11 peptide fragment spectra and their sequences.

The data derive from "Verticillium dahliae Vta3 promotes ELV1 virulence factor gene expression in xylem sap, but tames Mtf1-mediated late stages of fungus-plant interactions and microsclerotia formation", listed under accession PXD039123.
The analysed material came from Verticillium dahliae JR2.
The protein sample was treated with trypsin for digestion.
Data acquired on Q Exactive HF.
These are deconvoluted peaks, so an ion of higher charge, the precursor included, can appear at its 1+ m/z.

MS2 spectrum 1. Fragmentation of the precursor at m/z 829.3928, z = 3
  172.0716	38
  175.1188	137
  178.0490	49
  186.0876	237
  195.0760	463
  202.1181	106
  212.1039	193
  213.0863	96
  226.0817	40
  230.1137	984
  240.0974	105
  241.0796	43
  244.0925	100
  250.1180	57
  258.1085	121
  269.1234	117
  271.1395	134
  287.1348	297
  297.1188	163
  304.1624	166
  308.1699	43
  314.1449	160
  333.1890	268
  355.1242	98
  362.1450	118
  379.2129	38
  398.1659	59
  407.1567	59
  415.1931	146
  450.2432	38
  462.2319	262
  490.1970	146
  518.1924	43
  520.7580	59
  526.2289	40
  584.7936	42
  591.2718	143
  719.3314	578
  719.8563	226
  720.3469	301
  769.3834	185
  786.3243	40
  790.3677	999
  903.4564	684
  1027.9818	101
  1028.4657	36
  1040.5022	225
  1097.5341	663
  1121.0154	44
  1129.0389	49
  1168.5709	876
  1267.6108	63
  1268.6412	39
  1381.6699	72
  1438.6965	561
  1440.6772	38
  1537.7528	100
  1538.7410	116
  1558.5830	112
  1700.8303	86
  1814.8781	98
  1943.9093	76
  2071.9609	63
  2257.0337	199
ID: TQGQQENYVGNVAGHLAGAEEGTR
Confidence: very strong
Modified residues: none | Formula: C102H160N34O39
Ion assignments:
* 172.0716 = internal-GN
* 175.1188 = y1
* 186.0876 = internal-QG
* 202.1181 = a2
* 212.1039 = b2-H2O
* 213.0863 = b2-NH3
* 226.0817 = internal-EN-H2O
* 230.1137 = b2
* 240.0974 = internal-QE-H2O
* 244.0925 = internal-EN
* 258.1085 = internal-QE
* 269.1234 = b3-H2O
* 271.1395 = internal-VGN
* 287.1348 = b3
* 308.1699 = internal-GHL
* 314.1449 = internal-QGQ
* 333.1890 = y3
* 398.1659 = b4-NH3
* 407.1567 = internal-ENY
* 415.1931 = b4
* 462.2319 = y4
* 520.7580 = y10++
* 526.2289 = b5-NH3
* 584.7936 = y12++
* 591.2718 = y5
* 719.3314 = y7
* 719.8563 = y15++
* 769.3834 = y16++
* 786.3243 = b7
* 790.3677 = y8
* 903.4564 = y9
* 1027.9818 = y20-NH3++
* 1040.5022 = y10
* 1097.5341 = y11
* 1129.0389 = y22++
* 1168.5709 = y12
* 1381.6699 = y14
* 1438.6965 = y15
* 1537.7528 = y16
* 1700.8303 = y17
* 1814.8781 = y18
* 1943.9093 = y19
* 2071.9609 = y20
* 2257.0337 = y22

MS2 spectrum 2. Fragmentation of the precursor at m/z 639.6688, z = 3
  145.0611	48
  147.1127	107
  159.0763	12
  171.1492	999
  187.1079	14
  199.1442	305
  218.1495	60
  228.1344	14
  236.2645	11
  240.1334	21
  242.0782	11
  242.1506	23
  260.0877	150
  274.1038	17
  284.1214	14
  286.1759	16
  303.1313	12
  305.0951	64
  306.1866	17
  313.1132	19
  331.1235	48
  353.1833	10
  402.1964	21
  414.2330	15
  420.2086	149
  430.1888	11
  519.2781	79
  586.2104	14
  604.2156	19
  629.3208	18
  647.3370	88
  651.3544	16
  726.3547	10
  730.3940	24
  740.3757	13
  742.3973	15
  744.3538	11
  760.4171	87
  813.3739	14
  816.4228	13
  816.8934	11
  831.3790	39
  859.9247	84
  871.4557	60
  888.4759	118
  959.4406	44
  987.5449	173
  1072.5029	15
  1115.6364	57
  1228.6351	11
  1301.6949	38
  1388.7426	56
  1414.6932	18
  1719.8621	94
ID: VVSGDASGEKVQLQVDSAK
Confidence: very strong
Modified residues: none | Formula: C80H137N23O31
Ion assignments:
* 145.0611 = internal-SG
* 147.1127 = y1
* 159.0763 = internal-AS
* 171.1492 = a2
* 187.1079 = internal-VS
* 199.1442 = b2
* 218.1495 = y2
* 228.1344 = internal-VQ
* 242.0782 = internal-SGD-H2O
* 242.1506 = internal-QL
* 260.0877 = internal-SGD
* 274.1038 = internal-DAS
* 286.1759 = b3
* 331.1235 = internal-SGDA
* 402.1964 = y4-H2O
* 414.2330 = internal-GEKV
* 420.2086 = y4
* 519.2781 = y5
* 629.3208 = y6-H2O
* 647.3370 = y6
* 651.3544 = y12++
* 730.3940 = y14++
* 742.3973 = y7-H2O
* 760.4171 = y7
* 816.4228 = y16++
* 859.9247 = y17++
* 871.4557 = y8-NH3
* 888.4759 = y8
* 987.5449 = y9
* 1115.6364 = y10
* 1301.6949 = y12
* 1388.7426 = y13

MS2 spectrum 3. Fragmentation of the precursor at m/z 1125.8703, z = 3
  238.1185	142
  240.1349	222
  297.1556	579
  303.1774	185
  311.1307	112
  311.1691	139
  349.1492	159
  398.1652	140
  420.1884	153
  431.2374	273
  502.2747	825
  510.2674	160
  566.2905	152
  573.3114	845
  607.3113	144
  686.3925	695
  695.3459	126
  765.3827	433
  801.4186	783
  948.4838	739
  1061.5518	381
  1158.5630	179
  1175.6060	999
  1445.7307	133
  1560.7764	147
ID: QAPSAPAAAPAQPAGGDNAGDDGNVNLFDLAAQQR
Confidence: strong
Modified residues: none | Formula: C141H219N45O52
Ion assignments:
* 240.1349 = internal-APA
* 297.1556 = b3
* 303.1774 = y2
* 311.1691 = internal-APAA
* 398.1652 = internal-PAGGD
* 431.2374 = y3
* 502.2747 = y4
* 573.3114 = y5
* 686.3925 = y6
* 765.3827 = b9
* 801.4186 = y7
* 948.4838 = y8
* 1061.5518 = b12
* 1175.6060 = y10
* 1445.7307 = y13
* 1560.7764 = y14

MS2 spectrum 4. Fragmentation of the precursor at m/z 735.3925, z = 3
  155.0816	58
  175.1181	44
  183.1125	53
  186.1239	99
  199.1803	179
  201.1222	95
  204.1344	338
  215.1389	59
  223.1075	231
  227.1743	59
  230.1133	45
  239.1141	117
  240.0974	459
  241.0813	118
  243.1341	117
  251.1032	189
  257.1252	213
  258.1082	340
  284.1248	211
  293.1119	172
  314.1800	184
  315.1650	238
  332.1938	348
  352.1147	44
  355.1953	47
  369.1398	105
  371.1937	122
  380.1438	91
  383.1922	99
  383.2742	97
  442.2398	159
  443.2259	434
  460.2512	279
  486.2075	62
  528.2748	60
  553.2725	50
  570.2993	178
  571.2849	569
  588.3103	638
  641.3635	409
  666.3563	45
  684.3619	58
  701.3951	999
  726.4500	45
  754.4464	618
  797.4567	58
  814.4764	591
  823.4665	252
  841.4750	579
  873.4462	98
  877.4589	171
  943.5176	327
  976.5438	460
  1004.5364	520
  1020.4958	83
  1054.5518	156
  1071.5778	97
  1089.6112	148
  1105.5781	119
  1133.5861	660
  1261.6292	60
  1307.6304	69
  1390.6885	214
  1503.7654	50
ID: LLREEISYEQELIQQQGK
Confidence: very strong
Modified residues: none | Formula: C96H158N26O33
Ion assignments:
* 183.1125 = internal-IS-H2O
* 186.1239 = y2-H2O
* 199.1803 = a2
* 201.1222 = internal-IS
* 204.1344 = y2
* 215.1389 = internal-EI-CO
* 223.1075 = internal-SY-CO
* 227.1743 = b2
* 230.1133 = internal-EQ-CO
* 240.0974 = internal-EQ-H2O
* 243.1341 = internal-EI
* 251.1032 = internal-SY
* 257.1252 = internal-QQ
* 258.1082 = internal-EQ
* 293.1119 = internal-YE
* 314.1800 = y3-H2O
* 315.1650 = y3-NH3
* 332.1938 = y3
* 371.1937 = internal-QEL
* 380.1438 = internal-SYE
* 383.2742 = b3
* 442.2398 = y4-H2O
* 443.2259 = y4-NH3
* 460.2512 = y4
* 528.2748 = internal-LREE
* 571.2849 = y5-NH3
* 588.3103 = y5
* 641.3635 = b5
* 684.3619 = y6-NH3
* 701.3951 = y6
* 726.4500 = a6
* 754.4464 = b6
* 797.4567 = y7-NH3
* 814.4764 = y7
* 823.4665 = b7-H2O
* 841.4750 = b7
* 943.5176 = y8
* 976.5438 = a8
* 1004.5364 = b8
* 1054.5518 = y9-NH3
* 1071.5778 = y9
* 1133.5861 = b9
* 1261.6292 = b10
* 1390.6885 = b11
* 1503.7654 = b12

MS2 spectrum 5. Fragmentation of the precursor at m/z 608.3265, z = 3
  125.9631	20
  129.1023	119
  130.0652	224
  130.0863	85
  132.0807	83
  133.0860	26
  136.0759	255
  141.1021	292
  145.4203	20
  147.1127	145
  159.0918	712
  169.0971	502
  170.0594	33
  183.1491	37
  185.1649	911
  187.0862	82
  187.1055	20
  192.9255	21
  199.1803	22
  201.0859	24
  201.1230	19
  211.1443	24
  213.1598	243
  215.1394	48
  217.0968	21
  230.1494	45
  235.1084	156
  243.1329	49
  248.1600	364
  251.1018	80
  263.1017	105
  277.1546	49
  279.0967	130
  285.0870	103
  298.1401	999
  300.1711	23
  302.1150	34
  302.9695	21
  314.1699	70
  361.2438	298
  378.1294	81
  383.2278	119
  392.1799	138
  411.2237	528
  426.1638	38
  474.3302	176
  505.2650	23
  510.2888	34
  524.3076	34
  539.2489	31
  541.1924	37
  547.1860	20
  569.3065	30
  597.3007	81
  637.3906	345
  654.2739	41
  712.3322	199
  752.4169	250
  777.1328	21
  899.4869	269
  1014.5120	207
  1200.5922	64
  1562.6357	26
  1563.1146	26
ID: LVPAELWDFDYLLTK
Confidence: very strong
Modified residues: none | Formula: C89H131N17O24
Ion assignments:
* 129.1023 = y1-H2O
* 130.0863 = y1-NH3
* 136.0759 = imm. Y
* 141.1021 = internal-PA-CO
* 147.1127 = y1
* 159.0918 = imm. W
* 169.0971 = internal-PA
* 185.1649 = a2
* 201.0859 = internal-AE
* 213.1598 = b2
* 215.1394 = internal-LT
* 230.1494 = y2-H2O
* 235.1084 = internal-DF-CO
* 243.1329 = internal-EL
* 248.1600 = y2
* 251.1018 = internal-DY-CO
* 263.1017 = internal-DF
* 277.1546 = internal-YL
* 279.0967 = internal-DY
* 298.1401 = internal-PAE
* 300.1711 = internal-LW
* 302.1150 = internal-WD
* 314.1699 = internal-AEL
* 361.2438 = y3
* 378.1294 = internal-DFD
* 392.1799 = internal-DYL
* 411.2237 = internal-PAEL
* 426.1638 = internal-FDY
* 474.3302 = y4
* 505.2650 = internal-DYLL
* 510.2888 = b5
* 539.2489 = internal-FDYL
* 541.1924 = internal-DFDY
* 597.3007 = internal-PAELW
* 637.3906 = y5
* 712.3322 = internal-PAELWD
* 752.4169 = y6
* 899.4869 = y7
* 1014.5120 = y8
* 1200.5922 = y9

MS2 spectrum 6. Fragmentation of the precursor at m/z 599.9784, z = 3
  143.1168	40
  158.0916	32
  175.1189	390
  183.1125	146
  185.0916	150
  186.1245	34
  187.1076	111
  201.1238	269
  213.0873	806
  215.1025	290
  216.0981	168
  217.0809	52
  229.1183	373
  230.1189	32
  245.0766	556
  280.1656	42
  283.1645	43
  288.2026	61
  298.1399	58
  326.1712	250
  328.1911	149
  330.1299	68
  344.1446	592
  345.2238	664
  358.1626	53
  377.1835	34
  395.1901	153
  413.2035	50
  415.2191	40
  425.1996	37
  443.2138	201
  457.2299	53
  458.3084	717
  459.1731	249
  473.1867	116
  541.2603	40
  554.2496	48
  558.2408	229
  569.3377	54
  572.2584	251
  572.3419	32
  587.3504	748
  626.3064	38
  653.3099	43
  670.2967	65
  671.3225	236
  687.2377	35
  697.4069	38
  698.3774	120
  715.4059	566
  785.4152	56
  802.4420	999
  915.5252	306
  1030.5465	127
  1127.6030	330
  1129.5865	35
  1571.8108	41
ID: IDVDEVPDLSQELGIR
Confidence: very strong
Modified residues: none | Formula: C77H128N20O29
Ion assignments:
* 158.0916 = y1-NH3
* 175.1189 = y1
* 185.0916 = internal-PD-CO
* 187.1076 = internal-DV-CO
* 201.1238 = a2
* 213.0873 = internal-PD
* 215.1025 = internal-DV
* 216.0981 = internal-SQ
* 217.0809 = internal-DE-CO
* 229.1183 = b2
* 230.1189 = b2 isotope
* 245.0766 = internal-DE
* 288.2026 = y2
* 326.1712 = internal-EVP
* 330.1299 = internal-DVD
* 344.1446 = internal-VDE
* 345.2238 = y3
* 413.2035 = internal-PDLS
* 415.2191 = a4
* 425.1996 = b4-H2O
* 443.2138 = b4
* 458.3084 = y4
* 459.1731 = internal-DVDE
* 541.2603 = internal-PDLSQ
* 554.2496 = b5-H2O
* 569.3377 = y5-H2O
* 572.2584 = b5
* 587.3504 = y5
* 653.3099 = b6-H2O
* 671.3225 = b6
* 698.3774 = y6-NH3
* 715.4059 = y6
* 785.4152 = y14++
* 802.4420 = y7
* 915.5252 = y8
* 1030.5465 = y9
* 1127.6030 = y10

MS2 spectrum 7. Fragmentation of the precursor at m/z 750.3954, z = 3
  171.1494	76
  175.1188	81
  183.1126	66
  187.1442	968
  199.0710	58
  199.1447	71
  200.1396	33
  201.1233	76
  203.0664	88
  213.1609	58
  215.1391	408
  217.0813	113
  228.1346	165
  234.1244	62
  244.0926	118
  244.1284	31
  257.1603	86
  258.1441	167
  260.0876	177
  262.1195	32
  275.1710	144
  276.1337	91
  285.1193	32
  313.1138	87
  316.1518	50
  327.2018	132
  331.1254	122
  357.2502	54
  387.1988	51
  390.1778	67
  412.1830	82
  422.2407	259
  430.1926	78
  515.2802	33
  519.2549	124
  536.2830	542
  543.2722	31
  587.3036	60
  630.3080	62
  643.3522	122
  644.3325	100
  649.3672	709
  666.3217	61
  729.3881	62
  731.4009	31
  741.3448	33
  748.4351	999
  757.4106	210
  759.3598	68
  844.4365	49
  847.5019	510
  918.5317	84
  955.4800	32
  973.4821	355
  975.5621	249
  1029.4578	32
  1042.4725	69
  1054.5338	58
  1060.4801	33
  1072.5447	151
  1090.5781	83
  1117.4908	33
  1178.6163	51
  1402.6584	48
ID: TLEDKGISEVSDGAVVINFQK
Confidence: very strong
Modified residues: none | Formula: C98H161N25O35
Ion assignments:
* 171.1494 = internal-VV-CO
* 183.1126 = internal-IS-H2O
* 187.1442 = a2
* 199.0710 = internal-SE-H2O
* 199.1447 = internal-VV
* 200.1396 = internal-IN-CO
* 201.1233 = internal-IS
* 203.0664 = internal-SD
* 213.1609 = internal-VI
* 215.1391 = b2
* 217.0813 = internal-SE
* 228.1346 = internal-IN
* 234.1244 = internal-NF-CO
* 244.0926 = internal-DGA
* 244.1284 = internal-DK
* 257.1603 = y2-H2O
* 258.1441 = y2-NH3
* 260.0876 = internal-SDG
* 262.1195 = internal-NF
* 275.1710 = y2
* 276.1337 = internal-FQ
* 316.1518 = internal-SEV
* 327.2018 = internal-VIN
* 331.1254 = internal-SDGA
* 390.1778 = internal-NFQ
* 422.2407 = y3
* 430.1926 = internal-EDKG
* 519.2549 = y4-NH3
* 536.2830 = y4
* 587.3036 = b5
* 644.3325 = b6
* 649.3672 = y5
* 666.3217 = b13++
* 731.4009 = y6-NH3
* 748.4351 = y6
* 757.4106 = b7
* 844.4365 = b8
* 847.5019 = y7
* 918.5317 = y8
* 955.4800 = b9-H2O
* 973.4821 = b9
* 975.5621 = y9
* 1054.5338 = b10-H2O
* 1072.5447 = b10
* 1090.5781 = y10
* 1402.6584 = b14

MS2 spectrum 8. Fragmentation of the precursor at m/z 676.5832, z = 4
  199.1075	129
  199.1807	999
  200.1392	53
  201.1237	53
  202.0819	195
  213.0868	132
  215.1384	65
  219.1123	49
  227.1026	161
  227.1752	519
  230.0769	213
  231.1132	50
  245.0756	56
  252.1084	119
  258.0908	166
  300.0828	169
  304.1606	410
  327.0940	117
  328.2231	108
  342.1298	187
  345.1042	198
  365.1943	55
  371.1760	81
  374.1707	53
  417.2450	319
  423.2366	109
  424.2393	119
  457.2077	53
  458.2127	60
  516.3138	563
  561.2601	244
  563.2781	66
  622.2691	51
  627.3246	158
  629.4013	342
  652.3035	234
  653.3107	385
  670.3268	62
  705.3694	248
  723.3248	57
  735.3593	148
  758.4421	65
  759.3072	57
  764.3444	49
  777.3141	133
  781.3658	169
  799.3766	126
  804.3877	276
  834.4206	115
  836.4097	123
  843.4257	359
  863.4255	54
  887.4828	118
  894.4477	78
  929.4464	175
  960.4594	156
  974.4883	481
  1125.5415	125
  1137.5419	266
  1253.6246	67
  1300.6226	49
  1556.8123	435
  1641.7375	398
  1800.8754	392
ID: LLTPC(+57.02)LHNLPDEYYGLKDQEER
Confidence: strong
Modified residues: carbamidomethylation on C5 | Formula: C119H183N31O39S
Ion assignments:
* 199.1807 = a2
* 227.1752 = b2
* 304.1606 = y2
* 328.2231 = b3
* 342.1298 = internal-PDE
* 365.1943 = internal-LHN
* 371.1760 = internal-PC(+57.02)L
* 561.2601 = y4
* 735.3593 = internal-PC(+57.02)LHNL
* 804.3877 = y6
* 974.4883 = y8
* 1137.5419 = y9
* 1300.6226 = y10
* 1641.7375 = y13

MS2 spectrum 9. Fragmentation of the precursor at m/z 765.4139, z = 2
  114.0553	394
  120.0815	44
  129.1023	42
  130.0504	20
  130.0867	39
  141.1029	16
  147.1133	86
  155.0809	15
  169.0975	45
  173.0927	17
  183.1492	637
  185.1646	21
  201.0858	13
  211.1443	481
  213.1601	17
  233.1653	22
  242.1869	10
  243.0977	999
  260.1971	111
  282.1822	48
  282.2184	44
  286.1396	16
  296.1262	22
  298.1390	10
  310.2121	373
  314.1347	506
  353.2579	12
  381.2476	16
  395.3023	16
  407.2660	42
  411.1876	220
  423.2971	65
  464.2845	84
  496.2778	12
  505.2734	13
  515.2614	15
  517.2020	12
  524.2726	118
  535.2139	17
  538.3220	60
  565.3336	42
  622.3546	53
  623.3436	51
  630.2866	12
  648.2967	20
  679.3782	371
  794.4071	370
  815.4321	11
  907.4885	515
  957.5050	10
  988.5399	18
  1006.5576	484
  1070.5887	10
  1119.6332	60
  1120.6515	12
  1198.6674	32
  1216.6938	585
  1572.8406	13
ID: (+42.01)-AEAPIVLDGGTGFLK
Confidence: very strong
Modified residues: acetylation on the N-terminus | Formula: C70H112N16O22
Ion assignments:
* 114.0553 = b1
* 120.0815 = imm. F
* 129.1023 = y1-H2O
* 130.0867 = y1-NH3
* 141.1029 = internal-AP-CO
* 147.1133 = y1
* 169.0975 = internal-AP
* 173.0927 = internal-EA-CO
* 183.1492 = internal-PI-CO
* 185.1646 = internal-IV-CO
* 201.0858 = internal-EA
* 211.1443 = internal-PI
* 213.1601 = internal-IV
* 242.1869 = y2-H2O
* 243.0977 = b2
* 260.1971 = y2
* 282.1822 = internal-API
* 286.1396 = a3
* 296.1262 = b3-H2O
* 298.1390 = internal-EAP
* 310.2121 = internal-PIV
* 314.1347 = b3
* 381.2476 = internal-APIV
* 407.2660 = y3
* 411.1876 = b4
* 423.2971 = internal-PIVL
* 464.2845 = y4
* 496.2778 = a5
* 524.2726 = b5
* 538.3220 = internal-PIVLD
* 565.3336 = y5
* 622.3546 = y6
* 623.3436 = b6
* 679.3782 = y7
* 794.4071 = y8
* 907.4885 = y9
* 988.5399 = y10-H2O
* 1006.5576 = y10
* 1119.6332 = y11
* 1216.6938 = y12

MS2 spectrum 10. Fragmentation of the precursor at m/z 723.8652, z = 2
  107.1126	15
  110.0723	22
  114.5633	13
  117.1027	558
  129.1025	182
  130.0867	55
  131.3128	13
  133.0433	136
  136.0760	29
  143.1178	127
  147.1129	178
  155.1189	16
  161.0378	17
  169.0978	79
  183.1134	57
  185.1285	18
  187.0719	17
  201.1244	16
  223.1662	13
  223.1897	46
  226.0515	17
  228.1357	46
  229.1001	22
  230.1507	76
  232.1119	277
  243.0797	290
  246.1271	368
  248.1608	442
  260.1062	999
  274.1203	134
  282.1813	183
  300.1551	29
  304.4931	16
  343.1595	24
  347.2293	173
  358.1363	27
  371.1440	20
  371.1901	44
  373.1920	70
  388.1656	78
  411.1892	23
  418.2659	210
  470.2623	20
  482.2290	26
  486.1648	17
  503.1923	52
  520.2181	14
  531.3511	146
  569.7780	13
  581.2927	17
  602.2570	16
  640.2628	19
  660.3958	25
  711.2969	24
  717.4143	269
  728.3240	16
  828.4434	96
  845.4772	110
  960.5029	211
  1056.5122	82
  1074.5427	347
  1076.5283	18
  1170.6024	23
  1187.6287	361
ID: VC(+57.02)LNDQGELAVTK
Confidence: very strong
Modified residues: carbamidomethylation on C2 | Formula: C60H103N17O22S
Ion assignments:
* 129.1025 = y1-H2O
* 130.0867 = y1-NH3
* 133.0433 = imm. C(cam)
* 147.1129 = y1
* 183.1134 = internal-VT-H2O
* 185.1285 = internal-LA
* 187.0719 = internal-GE
* 201.1244 = internal-VT
* 228.1357 = internal-LN
* 230.1507 = y2-H2O
* 232.1119 = a2
* 246.1271 = internal-C(+57.02)L-CO
* 248.1608 = y2
* 260.1062 = b2
* 274.1203 = internal-C(+57.02)L
* 300.1551 = internal-GEL
* 343.1595 = internal-LND
* 347.2293 = y3
* 358.1363 = internal-NDQ
* 371.1901 = internal-GELA
* 373.1920 = b3
* 388.1656 = internal-C(+57.02)LN
* 418.2659 = y4
* 503.1923 = internal-C(+57.02)LND
* 531.3511 = y5
* 602.2570 = b5
* 660.3958 = y6
* 717.4143 = y7
* 828.4434 = y8-NH3
* 845.4772 = y8
* 960.5029 = y9
* 1074.5427 = y10
* 1170.6024 = y11-NH3
* 1187.6287 = y11

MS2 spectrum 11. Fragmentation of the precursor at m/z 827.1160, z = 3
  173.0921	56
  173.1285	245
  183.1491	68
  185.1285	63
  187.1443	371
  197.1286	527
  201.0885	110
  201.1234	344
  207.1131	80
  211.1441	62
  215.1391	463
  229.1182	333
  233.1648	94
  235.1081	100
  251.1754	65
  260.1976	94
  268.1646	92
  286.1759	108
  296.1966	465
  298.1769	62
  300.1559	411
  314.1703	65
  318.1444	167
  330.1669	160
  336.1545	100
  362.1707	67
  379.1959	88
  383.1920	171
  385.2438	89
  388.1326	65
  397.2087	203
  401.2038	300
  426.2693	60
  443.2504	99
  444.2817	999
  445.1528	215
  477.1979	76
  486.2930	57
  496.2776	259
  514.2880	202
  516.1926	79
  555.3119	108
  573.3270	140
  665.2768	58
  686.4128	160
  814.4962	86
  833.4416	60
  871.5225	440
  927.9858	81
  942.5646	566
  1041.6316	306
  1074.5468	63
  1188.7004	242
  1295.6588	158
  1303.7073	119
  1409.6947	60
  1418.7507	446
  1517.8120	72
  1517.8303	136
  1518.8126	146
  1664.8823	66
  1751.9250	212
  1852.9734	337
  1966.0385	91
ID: ITVEAITSFVDDFVAGKIEPSIK
Confidence: very strong
Modified residues: none | Formula: C114H183N25O36
Ion assignments:
* 173.0921 = internal-EA-CO
* 173.1285 = internal-TV-CO
* 185.1285 = internal-AI
* 187.1443 = a2
* 197.1286 = b2-H2O
* 201.0885 = internal-EA
* 201.1234 = internal-TV
* 207.1131 = internal-SF-CO
* 215.1391 = b2
* 229.1182 = internal-VE
* 235.1081 = internal-SF
* 260.1976 = y2
* 268.1646 = internal-AIT-H2O
* 286.1759 = internal-AIT
* 296.1966 = b3-H2O
* 298.1769 = internal-PSI
* 300.1559 = internal-VEA
* 314.1703 = internal-EAI
* 318.1444 = internal-TSF-H2O
* 330.1669 = internal-TVE
* 336.1545 = internal-TSF
* 362.1707 = internal-FVD
* 401.2038 = internal-TVEA
* 426.2693 = y4-H2O
* 443.2504 = b4
* 444.2817 = y4
* 477.1979 = internal-FVDD
* 486.2930 = a5
* 496.2776 = b5-H2O
* 514.2880 = b5
* 555.3119 = y5-H2O
* 573.3270 = y5
* 686.4128 = y6
* 814.4962 = y7
* 871.5225 = y8
* 942.5646 = y9
* 1041.6316 = y10
* 1188.7004 = y11
* 1418.7507 = y13
* 1517.8120 = y14
* 1664.8823 = y15
* 1751.9250 = y16
* 1852.9734 = y17
* 1966.0385 = y18